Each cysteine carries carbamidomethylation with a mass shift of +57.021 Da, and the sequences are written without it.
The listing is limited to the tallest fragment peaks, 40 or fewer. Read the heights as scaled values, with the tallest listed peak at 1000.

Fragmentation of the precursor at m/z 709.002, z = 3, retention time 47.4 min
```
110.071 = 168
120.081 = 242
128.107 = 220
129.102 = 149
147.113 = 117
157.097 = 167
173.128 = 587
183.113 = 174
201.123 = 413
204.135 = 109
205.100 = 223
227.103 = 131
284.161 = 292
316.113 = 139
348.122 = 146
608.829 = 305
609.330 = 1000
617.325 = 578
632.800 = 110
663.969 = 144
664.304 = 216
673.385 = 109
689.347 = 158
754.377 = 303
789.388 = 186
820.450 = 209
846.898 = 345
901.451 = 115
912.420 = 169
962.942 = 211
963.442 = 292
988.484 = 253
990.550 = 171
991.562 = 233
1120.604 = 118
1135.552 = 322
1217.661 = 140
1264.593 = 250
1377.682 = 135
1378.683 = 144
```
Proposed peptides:
1. VTTMDAELEFSFHPNTTGK, confident
Modifications: none
Calculated mass: 2123.9834 Da
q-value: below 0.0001
Measured neutral mass: 2123.984 Da
Residues the ladder does not order: V1-T2, A6-E7, P14-T17
Fragment ions: 110.071 [imm(H)]; 120.081 [imm(F)]; 129.102 [y1-H2O+]; 147.113 [y1+]; 173.128 [a2+]; 183.113 [b2-H2O+]; 201.123 [b2+]; 204.135 [y2+]; 284.161 [b3-H2O+]; 316.113 [int(DAE)]; 348.122 [int(TMD)]; 617.325 [y6+]; 632.800 [y11++]; 689.347 [y12++]; 754.377 [y7+]; 789.388 [y14++]; 846.898 [y15++]; 901.451 [y8+]; 912.420 [y16++]; 962.942 [y17++]; 963.442 [y17++ 13C]; 988.484 [y9+]; 1135.552 [y10+]; 1264.593 [y11+]; 1377.682 [y12+]; 1378.683 [y12+ 13C]

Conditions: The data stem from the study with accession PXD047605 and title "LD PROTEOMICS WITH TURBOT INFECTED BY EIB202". The sample was prepared from Scophthalmus maximus. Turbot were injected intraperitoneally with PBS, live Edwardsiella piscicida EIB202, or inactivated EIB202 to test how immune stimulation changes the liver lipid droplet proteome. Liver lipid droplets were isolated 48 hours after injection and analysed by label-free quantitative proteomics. The sample: material: liver lipid droplets; time: 48 hours post-injection; treatment: PBS injection (control). Protease used: trypsin. The measurements used Q Exactive HF as the mass spectrometer and HCD for fragmentation.